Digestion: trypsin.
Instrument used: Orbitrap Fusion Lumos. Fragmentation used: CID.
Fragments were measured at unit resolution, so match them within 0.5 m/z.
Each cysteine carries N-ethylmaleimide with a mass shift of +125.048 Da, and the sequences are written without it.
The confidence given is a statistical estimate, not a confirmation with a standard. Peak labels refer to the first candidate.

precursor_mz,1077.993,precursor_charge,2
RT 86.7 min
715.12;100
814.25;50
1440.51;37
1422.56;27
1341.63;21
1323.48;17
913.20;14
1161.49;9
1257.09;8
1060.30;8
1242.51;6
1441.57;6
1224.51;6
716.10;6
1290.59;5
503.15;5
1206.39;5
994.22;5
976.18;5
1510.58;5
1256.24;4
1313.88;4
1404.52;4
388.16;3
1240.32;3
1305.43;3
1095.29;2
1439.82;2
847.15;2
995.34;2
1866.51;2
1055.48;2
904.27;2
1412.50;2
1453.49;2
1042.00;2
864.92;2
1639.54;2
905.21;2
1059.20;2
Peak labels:
388.16 → y4
503.15 → y5 +D
715.12 → y7 +PD
814.25 → y8 +V
913.20 → y9 +V
1060.30 → y10 +F
1095.29 → b10
1242.51 → b11 +F
1341.63 → b12 +V
1440.51 → b13 +V
1224.51 → b11-H2O
1323.48 → b12-H2O
1422.56 → b13-H2O or y13-NH3
1441.57 → b13 M+1
Peptide call: N(+0.98)LATEEGYESFVVPDDVGGR - high
Modified residues: deamidation on N1 | Elemental formula: C93H139N23O36 | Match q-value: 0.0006 | Neutral mass: 2153.971 Da | Order not fixed by the main ion series: N1-S10, P14-D15, V17-R20